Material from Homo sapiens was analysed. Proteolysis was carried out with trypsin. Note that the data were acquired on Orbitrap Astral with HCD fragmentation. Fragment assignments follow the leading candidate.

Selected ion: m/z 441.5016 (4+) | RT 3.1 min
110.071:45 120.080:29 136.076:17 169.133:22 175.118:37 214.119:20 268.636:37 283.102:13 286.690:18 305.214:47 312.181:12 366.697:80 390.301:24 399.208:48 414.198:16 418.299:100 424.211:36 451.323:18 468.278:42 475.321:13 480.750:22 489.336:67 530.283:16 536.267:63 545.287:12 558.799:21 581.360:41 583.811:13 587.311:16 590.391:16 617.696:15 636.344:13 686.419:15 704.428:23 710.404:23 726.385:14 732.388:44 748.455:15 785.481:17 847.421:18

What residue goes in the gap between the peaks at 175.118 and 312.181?
The residue matching the gap of 137.063 is histidine (H), residue mass 137.059.

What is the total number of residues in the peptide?
Number of residues: 14.

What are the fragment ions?
175.118 y1, 312.181 y2, 399.208 y3, 536.267 y4, 268.636 y4++, 732.388 y6, 366.697 y6++, 847.421 y7, 424.211 y7++, 480.750 y8++, 530.283 y9++, 558.799 y10++, 587.311 y11++, 418.299 b1, 489.336 b2, 590.391 b3, 704.428 b5, 686.419 b5-H2O, 785.481 b6-H2O, 390.301 a1, 214.119 GGV internal, 110.071 H immonium, 305.214 intact tag

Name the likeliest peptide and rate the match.
1. (tmtpro)-IATGGVIDPVHSHR (very high)

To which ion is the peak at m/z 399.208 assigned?
m/z 399.208 is y3: the last 3 residues (SHR), charge 1+.

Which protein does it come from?
Plectin (PLEC, Q15149), residues 2947 to 2960; number of other genes with the same peptide: 1.

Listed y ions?
y1, y2, y3, y4, y6, y7, y8, y9, y10 and y11.